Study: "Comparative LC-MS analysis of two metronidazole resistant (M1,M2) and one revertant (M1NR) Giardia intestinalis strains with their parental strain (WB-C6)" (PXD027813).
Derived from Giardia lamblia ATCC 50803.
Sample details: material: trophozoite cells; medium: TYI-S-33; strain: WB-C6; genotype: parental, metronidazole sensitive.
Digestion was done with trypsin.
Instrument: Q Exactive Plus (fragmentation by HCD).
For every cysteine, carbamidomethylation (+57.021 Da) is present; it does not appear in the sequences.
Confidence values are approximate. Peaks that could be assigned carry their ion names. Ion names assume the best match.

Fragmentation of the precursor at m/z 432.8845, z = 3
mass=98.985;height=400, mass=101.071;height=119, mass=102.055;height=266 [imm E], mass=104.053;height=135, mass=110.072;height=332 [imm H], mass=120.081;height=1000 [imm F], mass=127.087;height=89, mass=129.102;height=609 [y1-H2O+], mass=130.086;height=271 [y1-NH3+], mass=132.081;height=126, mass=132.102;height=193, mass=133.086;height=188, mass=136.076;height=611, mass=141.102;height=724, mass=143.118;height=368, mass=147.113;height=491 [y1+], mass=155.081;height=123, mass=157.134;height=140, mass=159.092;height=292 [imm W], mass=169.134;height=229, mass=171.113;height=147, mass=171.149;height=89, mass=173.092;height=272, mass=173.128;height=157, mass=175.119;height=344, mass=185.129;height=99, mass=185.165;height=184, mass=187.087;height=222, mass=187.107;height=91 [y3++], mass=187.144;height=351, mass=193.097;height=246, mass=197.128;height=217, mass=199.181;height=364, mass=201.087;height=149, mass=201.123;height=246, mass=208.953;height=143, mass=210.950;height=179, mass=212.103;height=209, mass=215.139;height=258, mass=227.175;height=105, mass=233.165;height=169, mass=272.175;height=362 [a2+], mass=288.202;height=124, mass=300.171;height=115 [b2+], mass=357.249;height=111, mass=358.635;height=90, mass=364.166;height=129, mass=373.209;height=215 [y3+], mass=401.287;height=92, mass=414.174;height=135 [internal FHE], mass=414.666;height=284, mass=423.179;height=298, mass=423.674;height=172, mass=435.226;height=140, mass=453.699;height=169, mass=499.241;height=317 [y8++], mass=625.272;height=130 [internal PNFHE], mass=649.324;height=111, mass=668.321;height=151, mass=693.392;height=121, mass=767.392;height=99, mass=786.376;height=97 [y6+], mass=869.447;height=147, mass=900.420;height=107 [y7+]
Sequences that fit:
1. LWPNFHEPEK | 98%
PTMs: none
Elemental formula: C62H85N15O16
Theoretical neutral mass: 1295.6299 Da
Precursor mass error: +1.4 ppm
Share of listed intensity explained: 33%
Bonds covered: 5 of 9
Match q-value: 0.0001
From protein: Aldose reductase (GL50803_009008, A8BLJ4)
Organism: Giardia intestinalis
Precursor neutral mass: 1295.632 Da
Stretches of unproven order: L1-W2, F5-E7, P8-E9